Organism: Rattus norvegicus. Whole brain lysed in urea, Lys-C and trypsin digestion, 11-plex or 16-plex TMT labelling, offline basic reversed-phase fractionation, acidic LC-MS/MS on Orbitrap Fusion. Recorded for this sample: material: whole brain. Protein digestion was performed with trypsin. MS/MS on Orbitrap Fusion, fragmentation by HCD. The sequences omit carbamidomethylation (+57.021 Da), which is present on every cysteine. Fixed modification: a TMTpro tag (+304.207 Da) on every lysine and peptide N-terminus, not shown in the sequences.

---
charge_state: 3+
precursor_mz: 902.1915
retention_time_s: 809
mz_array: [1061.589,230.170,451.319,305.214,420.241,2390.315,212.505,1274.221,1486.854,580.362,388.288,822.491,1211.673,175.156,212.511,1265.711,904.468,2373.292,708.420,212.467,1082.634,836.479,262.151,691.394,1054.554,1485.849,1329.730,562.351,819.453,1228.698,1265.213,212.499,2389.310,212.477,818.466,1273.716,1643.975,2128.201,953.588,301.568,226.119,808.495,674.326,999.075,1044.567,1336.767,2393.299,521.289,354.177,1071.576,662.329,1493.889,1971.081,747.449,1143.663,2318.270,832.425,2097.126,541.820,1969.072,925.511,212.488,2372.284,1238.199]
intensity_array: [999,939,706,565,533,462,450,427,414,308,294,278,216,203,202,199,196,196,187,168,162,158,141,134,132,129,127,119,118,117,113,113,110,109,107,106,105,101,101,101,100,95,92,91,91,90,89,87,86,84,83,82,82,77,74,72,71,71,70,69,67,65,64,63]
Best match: DTKEEKPQQQEK
Confidence in the match: secure, 99%
PTMs: only the fixed ones; Theoretical neutral mass: 2703.5549 Da; Mass error: -0.8 ppm; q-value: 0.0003; Protein's organism: Rattus norvegicus; Neutral mass: 2703.553 Da; Residues whose order the peaks leave open: P7-Q8
Matched peaks: [(451.32, "y1"), (580.36, "y2"), (708.42, "y3"), (836.48, "y4"), (1061.59, "y6"), (1493.89, "y7"), (747.45, "y7^2+"), (420.24, "b1"), (521.29, "b2"), (953.59, "b3"), (1082.63, "b4"), (541.82, "b4^2+"), (1211.67, "b5"), (1643.98, "b6"), (822.49, "b6^2+"), (999.08, "b9^2+"), (562.35, "y2-H2O"), (691.39, "y3-NH3"), (818.47, "y4-H2O"), (819.45, "y4-NH3"), (1044.57, "y6-NH3"), (354.18, "int. PQQ"), (305.21, "tag ion")]